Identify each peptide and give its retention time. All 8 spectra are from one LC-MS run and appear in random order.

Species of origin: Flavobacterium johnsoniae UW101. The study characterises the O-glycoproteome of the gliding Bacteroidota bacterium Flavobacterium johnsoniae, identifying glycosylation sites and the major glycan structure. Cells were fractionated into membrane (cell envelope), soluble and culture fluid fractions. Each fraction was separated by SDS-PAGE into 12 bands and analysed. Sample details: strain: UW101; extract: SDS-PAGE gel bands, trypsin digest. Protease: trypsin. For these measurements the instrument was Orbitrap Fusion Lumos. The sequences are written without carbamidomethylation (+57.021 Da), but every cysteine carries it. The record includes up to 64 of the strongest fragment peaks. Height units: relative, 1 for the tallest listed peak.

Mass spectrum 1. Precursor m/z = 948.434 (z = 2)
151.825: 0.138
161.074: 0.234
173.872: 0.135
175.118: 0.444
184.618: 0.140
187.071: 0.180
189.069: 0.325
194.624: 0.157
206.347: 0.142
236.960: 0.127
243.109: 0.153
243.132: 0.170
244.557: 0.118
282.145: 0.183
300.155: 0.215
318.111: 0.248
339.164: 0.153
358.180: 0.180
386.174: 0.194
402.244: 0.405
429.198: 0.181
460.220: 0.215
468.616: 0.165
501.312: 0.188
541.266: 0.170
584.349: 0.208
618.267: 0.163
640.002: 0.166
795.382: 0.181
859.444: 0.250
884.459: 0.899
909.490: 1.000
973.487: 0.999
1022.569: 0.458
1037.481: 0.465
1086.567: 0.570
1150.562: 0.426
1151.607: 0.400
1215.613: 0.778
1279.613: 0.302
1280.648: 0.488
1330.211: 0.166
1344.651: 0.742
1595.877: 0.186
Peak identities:
973.487  y8-CH4SO
1215.613  y10-CH4SO
1344.651  y11-CH4SO
1086.567  y9-CH4SO
1037.481  y8
175.118  y1
1150.562  y9
402.244  y3
189.069  b2
1279.613  y10
859.444  y7-CH4SO
318.111  b3
161.074  a2
300.155  internal-EGL
584.349  y5-CH4SO
501.312  y4
282.145  internal-EGL-H2O
795.382  y6
429.198  internal-EGLE
Match: GMEGLEEINQM(+15.99)M(+15.99)VNLR (very high, 99%)
Retention time: 39.6 min

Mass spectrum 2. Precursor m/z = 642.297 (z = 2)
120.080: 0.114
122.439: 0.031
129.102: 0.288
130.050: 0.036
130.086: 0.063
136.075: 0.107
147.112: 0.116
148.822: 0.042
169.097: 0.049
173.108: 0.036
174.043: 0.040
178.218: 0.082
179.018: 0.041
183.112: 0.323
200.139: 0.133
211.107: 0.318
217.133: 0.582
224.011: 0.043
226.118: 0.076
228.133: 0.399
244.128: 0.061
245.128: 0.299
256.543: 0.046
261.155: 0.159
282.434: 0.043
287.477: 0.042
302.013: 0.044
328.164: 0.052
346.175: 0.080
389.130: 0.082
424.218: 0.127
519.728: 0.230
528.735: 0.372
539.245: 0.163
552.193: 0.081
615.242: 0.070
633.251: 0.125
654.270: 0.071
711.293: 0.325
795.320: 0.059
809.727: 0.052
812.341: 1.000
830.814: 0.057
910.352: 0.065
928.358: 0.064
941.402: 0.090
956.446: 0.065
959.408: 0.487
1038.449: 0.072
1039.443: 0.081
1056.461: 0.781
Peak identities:
812.341  y7
1056.461  y9
217.133  internal-PF-CO
959.408  y8
228.133  b2
528.735  y9²⁺
711.293  y6
211.107  b2-NH3
245.128  internal-PF
129.102  y1-H2O
519.728  y9-H2O²⁺
539.245  y4
261.155  y2
200.139  a2
424.218  y3
633.251  internal-PFTGDD
147.112  y1
120.080  imm F
136.075  imm Y
941.402  y8-H2O
389.130  internal-TGDD
1039.443  y9-NH3
346.175  internal-PFT
1038.449  y9-H2O
654.270  y5
130.086  y1-NH3
244.128  y2-NH3
795.320  y7-NH3
328.164  internal-PFT-H2O
Match: LNPFTGDDYNK (very high, 99%)
Retention time: 33.1 min

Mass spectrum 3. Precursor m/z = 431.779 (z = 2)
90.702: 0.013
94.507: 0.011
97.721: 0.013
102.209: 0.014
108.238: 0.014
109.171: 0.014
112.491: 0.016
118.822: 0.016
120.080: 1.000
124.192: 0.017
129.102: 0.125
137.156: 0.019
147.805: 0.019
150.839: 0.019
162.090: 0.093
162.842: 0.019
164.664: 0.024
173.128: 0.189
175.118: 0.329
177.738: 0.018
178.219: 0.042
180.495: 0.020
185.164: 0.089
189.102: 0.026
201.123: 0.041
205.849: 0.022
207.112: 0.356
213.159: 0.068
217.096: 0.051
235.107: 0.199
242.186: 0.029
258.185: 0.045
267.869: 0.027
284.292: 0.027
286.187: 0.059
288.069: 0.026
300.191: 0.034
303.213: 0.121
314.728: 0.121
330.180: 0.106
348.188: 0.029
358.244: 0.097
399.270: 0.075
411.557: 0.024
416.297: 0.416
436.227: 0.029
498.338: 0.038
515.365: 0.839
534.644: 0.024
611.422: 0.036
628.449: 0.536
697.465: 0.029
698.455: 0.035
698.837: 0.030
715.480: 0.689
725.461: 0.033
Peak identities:
120.080  imm F
515.365  y4
715.480  y6
628.449  y5
416.297  y3
207.112  a2
175.118  y1
235.107  b2
173.128  internal-SI-CO
303.213  y2
314.728  y5²⁺
330.180  b3-H2O
358.244  y6²⁺
185.164  internal-IV-CO
399.270  y3-NH3
213.159  internal-IV
286.187  y2-NH3
217.096  b2-H2O
258.185  y4²⁺
201.123  internal-SI
498.338  y4-NH3
611.422  y5-NH3
698.455  y6-NH3
300.191  internal-SIV
697.465  y6-H2O
242.186  internal-LK
348.188  b3
Match: FSIVLKR (very high, 99%)
Retention time: 29.5 min

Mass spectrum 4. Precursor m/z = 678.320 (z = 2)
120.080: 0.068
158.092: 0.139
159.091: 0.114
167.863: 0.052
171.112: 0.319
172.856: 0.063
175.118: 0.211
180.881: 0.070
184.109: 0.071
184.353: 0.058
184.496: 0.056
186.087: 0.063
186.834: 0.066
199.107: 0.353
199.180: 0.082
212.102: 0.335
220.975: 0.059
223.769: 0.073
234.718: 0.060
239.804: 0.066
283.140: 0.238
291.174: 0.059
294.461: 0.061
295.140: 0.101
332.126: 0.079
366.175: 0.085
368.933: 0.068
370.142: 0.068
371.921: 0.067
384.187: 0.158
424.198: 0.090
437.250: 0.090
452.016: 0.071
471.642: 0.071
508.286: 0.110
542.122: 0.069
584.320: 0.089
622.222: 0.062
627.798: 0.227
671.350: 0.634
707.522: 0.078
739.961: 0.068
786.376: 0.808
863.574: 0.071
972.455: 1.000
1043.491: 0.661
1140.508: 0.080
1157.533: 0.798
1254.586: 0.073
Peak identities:
972.455  y7
786.376  y6
1157.533  y9
1043.491  y8
671.350  y5
199.107  b2
212.102  internal-PN
171.112  a2
283.140  internal-PNA
627.798  y10²⁺
175.118  y1
384.187  b4
158.092  y1-NH3
159.091  imm W
295.140  b3-H2O
437.250  y3
584.320  y4
366.175  b4-H2O
1140.508  y9-NH3
1254.586  y10
184.109  internal-PN-CO
120.080  imm F
186.087  internal-NA
Match: TPNAWDSFYVR (very high, 99%)
Retention time: 40.5 min

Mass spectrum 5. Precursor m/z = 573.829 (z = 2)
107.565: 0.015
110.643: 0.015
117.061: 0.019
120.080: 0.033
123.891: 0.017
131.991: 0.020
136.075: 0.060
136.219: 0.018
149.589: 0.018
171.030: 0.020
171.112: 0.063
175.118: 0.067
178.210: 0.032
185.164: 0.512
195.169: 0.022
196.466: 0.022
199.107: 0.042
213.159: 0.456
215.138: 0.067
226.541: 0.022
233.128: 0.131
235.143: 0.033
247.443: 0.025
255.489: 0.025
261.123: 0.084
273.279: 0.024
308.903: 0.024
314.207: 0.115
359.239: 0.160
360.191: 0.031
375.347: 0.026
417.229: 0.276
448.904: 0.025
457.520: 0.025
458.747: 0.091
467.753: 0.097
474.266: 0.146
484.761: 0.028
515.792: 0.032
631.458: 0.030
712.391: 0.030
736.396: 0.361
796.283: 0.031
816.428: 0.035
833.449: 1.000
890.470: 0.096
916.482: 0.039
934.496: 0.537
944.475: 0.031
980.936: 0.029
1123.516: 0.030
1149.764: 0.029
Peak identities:
833.449  y7
934.496  y8
185.164  a2
213.159  b2
736.396  y6
417.229  y7²⁺
359.239  y3
474.266  y4
233.128  internal-PY-CO
314.207  b3
467.753  y8²⁺
458.747  y8-H2O²⁺
261.123  internal-PY
175.118  y1
215.138  internal-IT
171.112  internal-TP-CO
136.075  imm Y
199.107  internal-TP
916.482  y8-H2O
816.428  y7-NH3
360.191  y6-NH3²⁺
Match: VITPYVDIAR (very high, 99%)
Retention time: 37.6 min

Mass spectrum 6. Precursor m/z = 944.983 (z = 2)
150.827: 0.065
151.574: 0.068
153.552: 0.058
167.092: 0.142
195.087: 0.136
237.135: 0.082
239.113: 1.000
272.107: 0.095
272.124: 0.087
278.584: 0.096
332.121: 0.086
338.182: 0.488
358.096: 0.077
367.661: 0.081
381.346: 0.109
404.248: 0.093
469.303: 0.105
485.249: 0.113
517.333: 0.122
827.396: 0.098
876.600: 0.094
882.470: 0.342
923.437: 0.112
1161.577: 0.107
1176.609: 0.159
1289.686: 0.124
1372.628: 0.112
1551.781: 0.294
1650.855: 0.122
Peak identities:
239.113  b2
338.182  b3
1551.781  y13
1176.609  y10
1289.686  y11
517.333  y4
1650.855  y14
485.249  b4
1372.628  b12
827.396  b7
404.248  y3
237.135  internal-HV
Match: THVFDLNIETSDIKEK (very high, 99%)
Retention time: 34.3 min

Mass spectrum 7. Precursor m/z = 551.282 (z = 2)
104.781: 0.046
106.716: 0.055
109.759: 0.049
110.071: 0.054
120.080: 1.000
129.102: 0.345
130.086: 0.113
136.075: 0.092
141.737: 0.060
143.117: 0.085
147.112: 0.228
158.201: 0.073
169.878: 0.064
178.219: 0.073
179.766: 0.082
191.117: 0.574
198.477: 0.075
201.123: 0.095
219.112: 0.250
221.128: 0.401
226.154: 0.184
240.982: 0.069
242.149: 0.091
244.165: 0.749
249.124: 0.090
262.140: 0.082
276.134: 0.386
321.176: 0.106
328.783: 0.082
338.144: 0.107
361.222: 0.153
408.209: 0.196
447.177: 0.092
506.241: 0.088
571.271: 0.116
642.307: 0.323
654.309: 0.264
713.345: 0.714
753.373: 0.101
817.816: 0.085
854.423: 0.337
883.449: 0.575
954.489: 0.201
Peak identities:
120.080  imm F
713.345  y7
883.449  y9
191.117  a2
276.134  b3
129.102  y1-H2O
642.307  y6
219.112  b2
147.112  y1
954.489  y10
408.209  y4
571.271  y5
130.086  y1-NH3
321.176  y3
136.075  imm Y
242.149  internal-AGL
Match: FAGLAAYSSSK (very high, 99%)
Retention time: 31.3 min

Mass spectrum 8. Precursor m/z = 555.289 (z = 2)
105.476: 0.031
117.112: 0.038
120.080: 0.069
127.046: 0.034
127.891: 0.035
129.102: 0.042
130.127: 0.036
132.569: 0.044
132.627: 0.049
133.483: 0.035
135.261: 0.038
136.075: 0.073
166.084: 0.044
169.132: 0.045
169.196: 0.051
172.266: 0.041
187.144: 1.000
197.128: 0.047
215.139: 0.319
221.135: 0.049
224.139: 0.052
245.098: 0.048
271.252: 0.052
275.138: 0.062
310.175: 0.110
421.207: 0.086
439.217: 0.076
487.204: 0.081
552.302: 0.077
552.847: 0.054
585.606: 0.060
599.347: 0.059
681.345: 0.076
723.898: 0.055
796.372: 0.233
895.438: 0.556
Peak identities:
187.144  a2
895.438  y7
215.139  b2
796.372  y6
310.175  y2
421.207  y3-H2O
487.204  internal-DEIE
552.302  y4
681.345  y5
439.217  y3
136.075  imm Y
197.128  b2-H2O
129.102  y1-H2O
Match: TLVDEIEYK (very high, 99%)
Retention time: 36.5 min